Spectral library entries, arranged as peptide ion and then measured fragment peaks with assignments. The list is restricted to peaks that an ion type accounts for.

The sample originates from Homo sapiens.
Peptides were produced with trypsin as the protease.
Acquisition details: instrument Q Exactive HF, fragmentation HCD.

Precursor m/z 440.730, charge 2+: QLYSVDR
72.08 14 imm(V)
84.04 13 imm(Q-NH3)
86.10 32 imm(L/I)
101.07 6 a1
112.09 9 imm(R-NH3)
136.08 100 imm(Y)
158.09 14 y1-NH3
159.11 3 internal SV-CO
175.12 57 y1
187.11 2 internal SV
214.16 25 a2
223.11 7 internal YS-CO
224.14 22 b2-H2O
225.12 4 b2-NH3
233.09 3 internal YS-H2O
242.15 5 b2
251.10 5 internal YS
273.12 11 y2-NH3
290.15 13 y2
389.21 16 y3
431.72 10 prec-H2O^2
476.25 59 y4
639.31 52 y5
752.40 5 y6
Conf.: high